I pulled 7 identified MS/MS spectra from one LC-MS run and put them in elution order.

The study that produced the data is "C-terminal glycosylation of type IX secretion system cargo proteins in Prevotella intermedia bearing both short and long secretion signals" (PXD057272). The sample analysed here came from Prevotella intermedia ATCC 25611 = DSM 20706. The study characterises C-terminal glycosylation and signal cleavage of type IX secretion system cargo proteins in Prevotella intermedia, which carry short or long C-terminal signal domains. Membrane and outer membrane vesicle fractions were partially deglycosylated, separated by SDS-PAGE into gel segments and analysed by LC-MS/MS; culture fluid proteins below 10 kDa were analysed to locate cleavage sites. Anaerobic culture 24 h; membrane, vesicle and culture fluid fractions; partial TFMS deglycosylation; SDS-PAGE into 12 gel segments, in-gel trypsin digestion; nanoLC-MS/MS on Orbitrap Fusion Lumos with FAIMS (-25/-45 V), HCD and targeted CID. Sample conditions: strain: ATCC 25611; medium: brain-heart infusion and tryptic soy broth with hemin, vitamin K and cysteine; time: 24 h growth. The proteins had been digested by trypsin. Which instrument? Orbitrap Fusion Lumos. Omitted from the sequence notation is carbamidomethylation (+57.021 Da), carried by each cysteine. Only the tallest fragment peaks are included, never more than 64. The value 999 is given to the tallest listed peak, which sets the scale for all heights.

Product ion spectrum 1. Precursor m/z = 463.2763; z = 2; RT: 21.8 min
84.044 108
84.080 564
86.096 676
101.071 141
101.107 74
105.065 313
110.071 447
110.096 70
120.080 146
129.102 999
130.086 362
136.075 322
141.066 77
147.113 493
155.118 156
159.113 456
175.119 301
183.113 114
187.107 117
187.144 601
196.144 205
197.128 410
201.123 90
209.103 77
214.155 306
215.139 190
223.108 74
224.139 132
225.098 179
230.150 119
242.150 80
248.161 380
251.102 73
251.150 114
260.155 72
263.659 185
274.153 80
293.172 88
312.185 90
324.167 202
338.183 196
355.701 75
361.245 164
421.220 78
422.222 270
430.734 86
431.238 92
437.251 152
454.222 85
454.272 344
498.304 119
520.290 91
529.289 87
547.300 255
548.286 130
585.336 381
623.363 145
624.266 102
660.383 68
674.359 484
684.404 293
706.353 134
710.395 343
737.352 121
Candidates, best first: {"QLVSHITK": "very strong, 99%"}
Modifications: none
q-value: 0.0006
Measured neutral mass: 924.538 Da
Peaks accounted for:
84.044 108 Q-NH3 immonium
84.080 564 K-NH3 immonium
86.096 676 L/I immonium
101.071 141 a1
101.107 74 K immonium
105.065 313 ?
110.071 447 H immonium
110.096 70 ?
120.080 146 ?
129.102 999 y1-H2O
130.086 362 y1-NH3
136.075 322 ?
141.066 77 ?
147.113 493 y1
155.118 156 ?
159.113 456 ?
175.119 301 ?
183.113 114 ?
187.107 117 ?
187.144 601 ?
196.144 205 ?
197.128 410 ?
201.123 90 ?
209.103 77 ?
214.155 306 a2
215.139 190 ?
223.108 74 ?
224.139 132 b2-H2O
225.098 179 ?
230.150 119 y2-H2O
242.150 80 b2
248.161 380 y2
251.102 73 ?
251.150 114 ?
260.155 72 ?
263.659 185 ?
274.153 80 b5-H2O²⁺
293.172 88 y5²⁺
312.185 90 ?
324.167 202 VSH internal
338.183 196 SHI internal
355.701 75 ?
361.245 164 y3
421.220 78 ?
422.222 270 ?
430.734 86 ?
431.238 92 ?
437.251 152 LVSH internal
454.222 85 ?
454.272 344 prec-H2O²⁺
498.304 119 y4
520.290 91 ?
529.289 87 ?
547.300 255 b5-H2O
548.286 130 b5-NH3
585.336 381 y5
623.363 145 ?
624.266 102 ?
660.383 68 b6-H2O
674.359 484 ?
684.404 293 y6
706.353 134 ?
710.395 343 ?
737.352 121 ?

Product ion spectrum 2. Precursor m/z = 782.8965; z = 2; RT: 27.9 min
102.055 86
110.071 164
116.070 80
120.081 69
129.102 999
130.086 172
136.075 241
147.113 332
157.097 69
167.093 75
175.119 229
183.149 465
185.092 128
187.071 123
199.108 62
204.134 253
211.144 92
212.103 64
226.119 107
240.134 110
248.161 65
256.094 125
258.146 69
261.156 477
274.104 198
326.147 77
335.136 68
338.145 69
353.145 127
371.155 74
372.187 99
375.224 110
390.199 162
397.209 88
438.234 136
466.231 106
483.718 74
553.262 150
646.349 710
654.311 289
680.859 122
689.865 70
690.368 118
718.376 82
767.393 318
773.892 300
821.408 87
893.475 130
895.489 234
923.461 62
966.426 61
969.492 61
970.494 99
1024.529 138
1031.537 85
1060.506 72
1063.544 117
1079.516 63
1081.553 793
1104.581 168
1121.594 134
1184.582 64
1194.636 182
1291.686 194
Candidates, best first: {"EGSPIGEKLTYEGGK": "very strong, 99%"}
Modifications: none
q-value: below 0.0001
Measured neutral mass: 1563.778 Da
Peaks accounted for:
102.055 86 a1
110.071 164 ?
116.070 80 ?
120.081 69 ?
129.102 999 y1-H2O
130.086 172 y1-NH3
136.075 241 Y immonium
147.113 332 y1
157.097 69 SP-CO internal
167.093 75 ?
175.119 229 ?
183.149 465 PI-CO internal
185.092 128 SP internal
187.071 123 b2
199.108 62 ?
204.134 253 y2
211.144 92 PI internal
212.103 64 ?
226.119 107 ?
240.134 110 EK-H2O internal
248.161 65 ?
256.094 125 b3-H2O
258.146 69 EK internal
261.156 477 y3
274.104 198 b3
326.147 77 ?
335.136 68 ?
338.145 69 ?
353.145 127 b4-H2O
371.155 74 b4
372.187 99 y4-H2O
375.224 110 ?
390.199 162 y4
397.209 88 PIGE internal
438.234 136 ?
466.231 106 b5-H2O
483.718 74 ?
553.262 150 y5
646.349 710 y12²⁺
654.311 289 y6
680.859 122 y13-H2O²⁺
689.865 70 y13²⁺
690.368 118 ?
718.376 82 y14²⁺
767.393 318 y7
773.892 300 prec-H2O²⁺
821.408 87 ?
893.475 130 b9-H2O
895.489 234 y8
923.461 62 ?
966.426 61 ?
969.492 61 ?
970.494 99 ?
1024.529 138 y9
1031.537 85 ?
1060.506 72 ?
1063.544 117 y10-H2O
1079.516 63 ?
1081.553 793 y10
1104.581 168 ?
1121.594 134 ?
1184.582 64 ?
1194.636 182 y11
1291.686 194 y12

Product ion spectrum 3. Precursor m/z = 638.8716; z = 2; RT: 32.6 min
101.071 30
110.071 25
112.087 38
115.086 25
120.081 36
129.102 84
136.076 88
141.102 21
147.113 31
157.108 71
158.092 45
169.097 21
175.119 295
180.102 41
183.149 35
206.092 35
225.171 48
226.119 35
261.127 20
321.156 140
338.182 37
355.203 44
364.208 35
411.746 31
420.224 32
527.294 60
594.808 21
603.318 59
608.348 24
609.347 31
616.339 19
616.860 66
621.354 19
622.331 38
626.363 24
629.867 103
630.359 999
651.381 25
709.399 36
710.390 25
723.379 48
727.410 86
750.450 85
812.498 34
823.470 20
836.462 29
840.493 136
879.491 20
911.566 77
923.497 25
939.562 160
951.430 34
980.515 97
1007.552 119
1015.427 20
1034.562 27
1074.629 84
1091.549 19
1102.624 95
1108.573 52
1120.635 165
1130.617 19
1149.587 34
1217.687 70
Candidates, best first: {"RLGAEVTLVYR": "very strong, 99%"}
Modifications: none
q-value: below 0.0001
Measured neutral mass: 1275.729 Da
Peaks accounted for:
101.071 30 ?
110.071 25 ?
112.087 38 R-NH3 immonium
115.086 25 ?
120.081 36 ?
129.102 84 ?
136.076 88 Y immonium
141.102 21 ?
147.113 31 ?
157.108 71 y1-H2O
158.092 45 y1-NH3
169.097 21 ?
175.119 295 y1
180.102 41 ?
183.149 35 ?
206.092 35 ?
225.171 48 ?
226.119 35 ?
261.127 20 ?
321.156 140 y2-NH3
338.182 37 y2
355.203 44 b7-H2O²⁺
364.208 35 b7²⁺
411.746 31 b8-H2O²⁺
420.224 32 y3-NH3
527.294 60 b5
594.808 21 ?
603.318 59 ?
608.348 24 b6-H2O
609.347 31 ?
616.339 19 ?
616.860 66 ?
621.354 19 ?
622.331 38 ?
626.363 24 b6
629.867 103 prec-H2O²⁺
630.359 999 prec-NH3²⁺
651.381 25 y5
709.399 36 b7-H2O
710.390 25 ?
723.379 48 ?
727.410 86 b7
750.450 85 y6
812.498 34 a8
823.470 20 b8-NH3
836.462 29 ?
840.493 136 b8
879.491 20 y7
911.566 77 a9
923.497 25 ?
939.562 160 b9
951.430 34 ?
980.515 97 ?
1007.552 119 y9
1015.427 20 ?
1034.562 27 ?
1074.629 84 a10
1091.549 19 ?
1102.624 95 b10
1108.573 52 ?
1120.635 165 y10
1130.617 19 ?
1149.587 34 ?
1217.687 70 ?
Further peaks fit a co-eluting peptide: APQGSLTGVSGFR (2+), giving 169.097: b2, 622.331: y6, 723.379: y7, 836.462: y8, 923.497: y9, 980.515: y10, 1108.573: y11

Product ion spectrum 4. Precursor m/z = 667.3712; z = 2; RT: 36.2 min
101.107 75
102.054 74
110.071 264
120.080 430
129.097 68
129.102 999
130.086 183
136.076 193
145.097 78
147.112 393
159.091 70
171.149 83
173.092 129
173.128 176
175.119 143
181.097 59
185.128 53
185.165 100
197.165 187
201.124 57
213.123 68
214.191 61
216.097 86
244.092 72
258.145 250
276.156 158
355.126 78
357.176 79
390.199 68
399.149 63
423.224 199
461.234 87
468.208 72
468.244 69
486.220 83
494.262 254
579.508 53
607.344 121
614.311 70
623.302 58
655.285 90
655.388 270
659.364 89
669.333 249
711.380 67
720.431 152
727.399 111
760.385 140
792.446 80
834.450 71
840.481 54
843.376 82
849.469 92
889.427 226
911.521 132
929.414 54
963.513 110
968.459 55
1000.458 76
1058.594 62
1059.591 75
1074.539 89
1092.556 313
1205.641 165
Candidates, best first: {"KIENELLAFEK": "very strong, 99%"}
Modifications: none
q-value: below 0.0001
Measured neutral mass: 1332.728 Da
Peaks accounted for:
101.107 75 a1
102.054 74 E immonium
110.071 264 ?
120.080 430 F immonium
129.097 68 ?
129.102 999 y1-H2O
130.086 183 y1-NH3
136.076 193 ?
145.097 78 ?
147.112 393 y1
159.091 70 ?
171.149 83 ?
173.092 129 ?
173.128 176 ?
175.119 143 ?
181.097 59 ?
185.128 53 LA internal
185.165 100 ?
197.165 187 ?
201.124 57 ?
213.123 68 ?
214.191 61 a2
216.097 86 EN-CO internal
244.092 72 EN internal
258.145 250 y2-H2O
276.156 158 y2
355.126 78 ?
357.176 79 IEN internal
390.199 68 ?
399.149 63 ?
423.224 199 y3
461.234 87 ?
468.208 72 ?
468.244 69 b4-NH3
486.220 83 IENE internal
494.262 254 y4
579.508 53 ?
607.344 121 y5
614.311 70 b5
623.302 58 ?
655.285 90 ?
655.388 270 ?
659.364 89 ?
669.333 249 ?
711.380 67 ?
720.431 152 y6
727.399 111 b6
760.385 140 ?
792.446 80 ?
834.450 71 ?
840.481 54 b7
843.376 82 ?
849.469 92 y7
889.427 226 ?
911.521 132 b8
929.414 54 ?
963.513 110 y8
968.459 55 ?
1000.458 76 ?
1058.594 62 b9
1059.591 75 b9 M+1
1074.539 89 y9-H2O
1092.556 313 y9
1205.641 165 y10

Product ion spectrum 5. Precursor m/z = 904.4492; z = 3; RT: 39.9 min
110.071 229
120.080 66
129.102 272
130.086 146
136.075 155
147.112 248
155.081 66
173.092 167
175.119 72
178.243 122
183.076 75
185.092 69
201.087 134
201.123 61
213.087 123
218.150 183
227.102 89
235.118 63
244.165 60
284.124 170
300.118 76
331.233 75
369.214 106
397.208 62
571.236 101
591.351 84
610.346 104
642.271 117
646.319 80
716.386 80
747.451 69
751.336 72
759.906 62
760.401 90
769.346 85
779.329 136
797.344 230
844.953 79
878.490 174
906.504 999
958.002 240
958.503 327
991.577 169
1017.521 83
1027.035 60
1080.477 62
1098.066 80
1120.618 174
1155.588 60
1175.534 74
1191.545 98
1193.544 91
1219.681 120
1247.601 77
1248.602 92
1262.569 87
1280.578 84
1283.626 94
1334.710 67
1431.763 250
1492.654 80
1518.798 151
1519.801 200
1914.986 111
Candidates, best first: {"EATTDAAHPEGISPDVELMRPYIAK": "very strong, 99%"}
Modifications: none
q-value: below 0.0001
Measured neutral mass: 2710.326 Da
Peaks accounted for:
110.071 229 H immonium
120.080 66 ?
129.102 272 y1-H2O
130.086 146 y1-NH3
136.075 155 Y immonium
147.112 248 y1
155.081 66 ?
173.092 167 a2
175.119 72 ?
178.243 122 ?
183.076 75 b2-H2O
185.092 69 SP internal
201.087 134 b2
201.123 61 y2-NH3
213.087 123 PD internal
218.150 183 y2
227.102 89 PE internal
235.118 63 HP internal
244.165 60 ?
284.124 170 b3-H2O
300.118 76 SPD internal
331.233 75 y3
369.214 106 ?
397.208 62 PEGI internal
571.236 101 b6-H2O
591.351 84 y5
610.346 104 y10²⁺
642.271 117 b7-H2O
646.319 80 ?
716.386 80 y12²⁺
747.451 69 y6
751.336 72 ?
759.906 62 y13²⁺
760.401 90 y13²⁺ M+1
769.346 85 a8
779.329 136 b8-H2O
797.344 230 b8
844.953 79 y15²⁺
878.490 174 y7
906.504 999 ?
958.002 240 y17²⁺
958.503 327 y17²⁺ M+1
991.577 169 y8
1017.521 83 y18-H2O²⁺
1027.035 60 ?
1080.477 62 ?
1098.066 80 ?
1120.618 174 y9
1155.588 60 ?
1175.534 74 b12-H2O
1191.545 98 ?
1193.544 91 b12
1219.681 120 y10
1247.601 77 b23²⁺
1248.602 92 ?
1262.569 87 b13-H2O
1280.578 84 b13
1283.626 94 ?
1334.710 67 y11
1431.763 250 y12
1492.654 80 b15
1518.798 151 y13
1519.801 200 y13 M+1
1914.986 111 y17

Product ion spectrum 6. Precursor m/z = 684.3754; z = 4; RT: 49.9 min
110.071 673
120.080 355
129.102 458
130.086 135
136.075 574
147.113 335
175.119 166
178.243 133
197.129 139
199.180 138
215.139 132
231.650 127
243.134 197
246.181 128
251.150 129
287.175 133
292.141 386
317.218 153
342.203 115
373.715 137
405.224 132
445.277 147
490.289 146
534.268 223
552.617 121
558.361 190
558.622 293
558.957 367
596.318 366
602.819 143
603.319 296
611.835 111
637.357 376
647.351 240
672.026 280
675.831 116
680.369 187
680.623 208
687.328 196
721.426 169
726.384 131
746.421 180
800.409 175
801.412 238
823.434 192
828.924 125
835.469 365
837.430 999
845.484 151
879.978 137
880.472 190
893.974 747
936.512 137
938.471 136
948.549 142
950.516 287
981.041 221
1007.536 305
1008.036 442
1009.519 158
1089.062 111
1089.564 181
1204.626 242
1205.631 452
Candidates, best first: {"RHPVFHAEDRLVSELLNYIQAVK": "very strong, 99%"}
Modifications: none
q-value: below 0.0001
Measured neutral mass: 2733.472 Da
Peaks accounted for:
110.071 673 H immonium
120.080 355 F immonium
129.102 458 y1-H2O
130.086 135 y1-NH3
136.075 574 Y immonium
147.113 335 y1
175.119 166 ?
178.243 133 ?
197.129 139 PV internal
199.180 138 ?
215.139 132 EL-CO internal
231.650 127 ?
243.134 197 EL internal
246.181 128 y2
251.150 129 ?
287.175 133 ?
292.141 386 ?
317.218 153 y3
342.203 115 ?
373.715 137 ?
405.224 132 ?
445.277 147 y4
490.289 146 b4
534.268 223 ?
552.617 121 ?
558.361 190 y5
558.622 293 b14³⁺
558.957 367 b14³⁺ M+1
596.318 366 b15³⁺
602.819 143 ?
603.319 296 ?
611.835 111 ?
637.357 376 b5
647.351 240 ?
672.026 280 b17³⁺
675.831 116 ?
680.369 187 ?
680.623 208 ?
687.328 196 ?
721.426 169 y6
726.384 131 b18³⁺
746.421 180 ?
800.409 175 ?
801.412 238 ?
823.434 192 ?
828.924 125 b14-NH3²⁺
835.469 365 y7
837.430 999 b14²⁺
845.484 151 ?
879.978 137 ?
880.472 190 ?
893.974 747 b15²⁺
936.512 137 y16-H2O²⁺
938.471 136 ?
948.549 142 y8
950.516 287 b16²⁺
981.041 221 y17²⁺
1007.536 305 b17²⁺
1008.036 442 b17²⁺ M+1
1009.519 158 ?
1089.062 111 b18²⁺
1089.564 181 b18²⁺ M+1
1204.626 242 ?
1205.631 452 ?

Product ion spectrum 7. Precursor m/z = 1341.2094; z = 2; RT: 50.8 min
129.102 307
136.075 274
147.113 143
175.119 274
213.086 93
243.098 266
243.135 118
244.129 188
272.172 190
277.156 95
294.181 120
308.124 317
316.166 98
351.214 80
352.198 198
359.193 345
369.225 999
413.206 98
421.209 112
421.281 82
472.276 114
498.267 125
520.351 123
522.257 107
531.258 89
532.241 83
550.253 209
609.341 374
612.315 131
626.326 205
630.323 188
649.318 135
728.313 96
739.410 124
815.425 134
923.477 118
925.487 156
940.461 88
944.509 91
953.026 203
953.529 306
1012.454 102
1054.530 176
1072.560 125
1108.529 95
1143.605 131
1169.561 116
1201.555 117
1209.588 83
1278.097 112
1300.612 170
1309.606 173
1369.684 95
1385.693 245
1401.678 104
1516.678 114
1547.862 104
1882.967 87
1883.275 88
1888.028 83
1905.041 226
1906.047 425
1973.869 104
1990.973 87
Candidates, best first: {"SGYLEVQPPLLVNQASGLGTGQLPDK": "strong, 90%"}
Modifications: none
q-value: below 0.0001
Measured neutral mass: 2680.404 Da
Peaks accounted for:
129.102 307 y1-H2O
136.075 274 Y immonium
147.113 143 y1
175.119 274 ?
213.086 93 ?
243.098 266 ?
243.135 118 ?
244.129 188 y2-H2O
272.172 190 ?
277.156 95 ?
294.181 120 ?
308.124 317 b3
316.166 98 ?
351.214 80 ?
352.198 198 ?
359.193 345 y3
369.225 999 ?
413.206 98 ?
421.209 112 b4
421.281 82 PPLL internal
472.276 114 y4
498.267 125 ?
520.351 123 PPLLV internal
522.257 107 a5
531.258 89 ?
532.241 83 b5-H2O
550.253 209 b5
609.341 374 ?
612.315 131 ?
626.326 205 ?
630.323 188 ?
649.318 135 b6
728.313 96 ?
739.410 124 ?
815.425 134 y8
923.477 118 ?
925.487 156 ?
940.461 88 ?
944.509 91 y19-NH3²⁺
953.026 203 y19²⁺
953.529 306 y19²⁺ M+1
1012.454 102 ?
1054.530 176 ?
1072.560 125 y11
1108.529 95 ?
1143.605 131 y12
1169.561 116 ?
1201.555 117 ?
1209.588 83 ?
1278.097 112 ?
1300.612 170 ?
1309.606 173 ?
1369.684 95 ?
1385.693 245 y14
1401.678 104 ?
1516.678 114 ?
1547.862 104 ?
1882.967 87 ?
1883.275 88 ?
1888.028 83 y19-NH3
1905.041 226 y19
1906.047 425 y19 M+1
1973.869 104 ?
1990.973 87 ?